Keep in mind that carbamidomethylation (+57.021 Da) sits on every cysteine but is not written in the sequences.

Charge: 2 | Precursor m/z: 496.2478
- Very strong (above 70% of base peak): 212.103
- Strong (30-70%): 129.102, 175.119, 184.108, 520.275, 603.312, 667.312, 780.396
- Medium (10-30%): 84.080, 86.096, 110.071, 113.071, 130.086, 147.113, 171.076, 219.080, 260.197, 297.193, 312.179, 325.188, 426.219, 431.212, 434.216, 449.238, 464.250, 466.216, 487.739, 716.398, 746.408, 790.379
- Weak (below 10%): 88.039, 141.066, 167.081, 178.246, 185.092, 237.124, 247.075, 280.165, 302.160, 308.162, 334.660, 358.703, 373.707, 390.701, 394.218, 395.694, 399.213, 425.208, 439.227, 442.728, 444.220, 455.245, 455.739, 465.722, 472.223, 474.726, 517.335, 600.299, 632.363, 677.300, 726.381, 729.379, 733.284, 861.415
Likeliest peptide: (+26.02)-NAIM(+15.99)AHHR - high
Precursor mass error: -0.7 ppm
Matched intensity: 64%
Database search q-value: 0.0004
Protein: Small ribosomal subunit protein uS8 (rpsH, A0A0S3UJH9)
Protein positions: 14-21
Protein's organism: Prevotella intermedia
Observed mass: 990.481 Da
Order not fixed by the main ion series: none
Labelled peaks:
y(1) 175.12
y(2) 312.18
y(3) 449.24
y(4) 520.28
y(5) 667.31
y(6) 780.40
y(6)++ 390.70
y(7)++ 426.22
b(1) 141.07
b(2) 212.10
b(3) 325.19
b(4) 472.22
y(5)-CH4SO 603.31
y(6)-CH4SO 716.40
y(6)-CH4SO++ 358.70
y(7)-CH4SO++ 394.22
b(3)-NH3 308.16
a(1) 113.07
a(2) 184.11
a(3) 297.19
prec-CH4SO++ 464.25
prec-NH3++ 487.74
internal M(+15.99)A 219.08
imm. L/I 86.10
imm. H 110.07

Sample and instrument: Species sampled: Prevotella intermedia ATCC 25611 = DSM 20706. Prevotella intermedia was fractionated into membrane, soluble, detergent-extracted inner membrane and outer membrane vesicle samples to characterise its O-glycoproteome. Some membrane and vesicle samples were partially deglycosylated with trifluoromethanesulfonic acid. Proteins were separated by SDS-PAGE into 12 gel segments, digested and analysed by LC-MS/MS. The proteins were cleaved with trypsin. Which instrument? Orbitrap Fusion Lumos.